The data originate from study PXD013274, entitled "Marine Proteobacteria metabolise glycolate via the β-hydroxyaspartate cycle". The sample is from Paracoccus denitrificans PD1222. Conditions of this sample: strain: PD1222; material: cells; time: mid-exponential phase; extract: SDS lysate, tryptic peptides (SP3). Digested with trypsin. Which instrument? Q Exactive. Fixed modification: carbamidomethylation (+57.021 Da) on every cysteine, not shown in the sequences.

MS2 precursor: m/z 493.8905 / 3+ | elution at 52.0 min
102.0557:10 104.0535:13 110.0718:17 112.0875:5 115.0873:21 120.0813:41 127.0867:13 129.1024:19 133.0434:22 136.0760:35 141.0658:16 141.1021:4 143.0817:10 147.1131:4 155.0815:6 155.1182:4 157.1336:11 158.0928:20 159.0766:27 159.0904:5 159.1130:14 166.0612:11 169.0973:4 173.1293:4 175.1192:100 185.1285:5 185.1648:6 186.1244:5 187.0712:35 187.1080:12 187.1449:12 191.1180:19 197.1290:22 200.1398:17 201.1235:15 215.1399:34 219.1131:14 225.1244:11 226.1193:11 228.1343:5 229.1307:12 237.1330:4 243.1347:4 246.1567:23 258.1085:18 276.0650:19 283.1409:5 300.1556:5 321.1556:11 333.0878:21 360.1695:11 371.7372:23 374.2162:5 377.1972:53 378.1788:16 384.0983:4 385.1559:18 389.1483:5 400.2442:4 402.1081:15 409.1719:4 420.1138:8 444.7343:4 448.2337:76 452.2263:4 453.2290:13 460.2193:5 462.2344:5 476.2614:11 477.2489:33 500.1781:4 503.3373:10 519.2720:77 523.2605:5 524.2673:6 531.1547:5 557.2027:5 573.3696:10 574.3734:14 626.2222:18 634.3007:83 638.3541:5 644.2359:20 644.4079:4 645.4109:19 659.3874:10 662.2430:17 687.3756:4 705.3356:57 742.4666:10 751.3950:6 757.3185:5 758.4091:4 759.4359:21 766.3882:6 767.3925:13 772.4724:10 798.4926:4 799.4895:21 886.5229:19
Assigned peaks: a1 = 102.0557 | immonium M = 104.0535 | immonium R-NH3 = 112.0875 | internal-AA-CO = 115.0873 | immonium C(cam) = 133.0434 | internal-AA = 143.0817 | internal-IA-CO = 157.1336 | y1-NH3 = 158.0928 | internal-AD-CO = 159.0766 | internal-SI-CO = 173.1293 | y1 = 175.1192 | internal-IA = 185.1285 | internal-AD = 187.0712 | internal-SI = 201.1235 | a2 = 215.1399 | b2-H2O = 225.1244 | y2-NH3 = 229.1307 | b2 = 243.1347 | y2 = 246.1567 | internal-ADA = 258.1085 | internal-CD = 276.0650 | internal-IAD = 300.1556 | internal-CDG = 333.0878 | y3-NH3 = 360.1695 | y3 = 377.1972 | b3-H2O = 385.1559 | internal-LCD = 389.1483 | y4 = 448.2337 | y9²⁺ = 453.2290 | b4-H2O = 500.1781 | y5 = 519.2720 | b5-H2O = 557.2027 | y6 = 634.3007 | b6-H2O = 644.2359 | b6 = 662.2430 | y7 = 705.3356 | b7-H2O = 757.3185
Best candidate: ELCDGSIADAAMAR (99%)
Modified residues: only the fixed ones | Elemental formula: C58H98N18O23S2 | Calculated monoisotopic mass: 1478.6494 Da | Mass error: +0.2 ppm | Protein: Aminopyrimidine aminohydrolase (Pden_3673, A1B896) | Protein positions: 28-41